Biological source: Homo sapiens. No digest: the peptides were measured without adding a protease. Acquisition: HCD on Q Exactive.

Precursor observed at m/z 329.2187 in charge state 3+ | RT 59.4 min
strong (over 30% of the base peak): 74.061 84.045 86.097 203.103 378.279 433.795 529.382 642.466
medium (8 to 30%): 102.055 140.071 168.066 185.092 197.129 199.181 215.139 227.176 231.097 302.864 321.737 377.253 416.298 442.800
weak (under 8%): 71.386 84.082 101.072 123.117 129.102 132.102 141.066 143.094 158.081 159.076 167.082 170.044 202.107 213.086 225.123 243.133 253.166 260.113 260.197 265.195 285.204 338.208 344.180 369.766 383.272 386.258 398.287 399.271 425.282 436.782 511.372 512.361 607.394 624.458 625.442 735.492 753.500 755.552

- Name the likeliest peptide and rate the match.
  TELLIRKL (confident)

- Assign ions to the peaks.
  y_1 132.102, y_2 260.197, y_3 416.298, y_4 529.382, y_4++ 265.195, y_5 642.466, y_5++ 321.737, y_6 755.552, y_6++ 378.279, y_7++ 442.800, b_2 231.097, b_3 344.180, y_3-H2O 398.287, y_3-NH3 399.271, y_4-H2O 511.372, y_4-NH3 512.361, y_5-NH3 625.442, y_6-NH3++ 369.766, y_7-H2O++ 433.795, b_2-H2O 213.086, a_1 74.061, a_2 203.103, int(LL-CO) 199.181, int(EL-CO) 215.139, int(EL-H2O) 225.123, int(LL) 227.176, int(EL) 243.133, int(RK) 285.204, imm(E-H2O) 84.045, imm(K-NH3) 84.082, imm(L/I) 86.097, imm(E) 102.055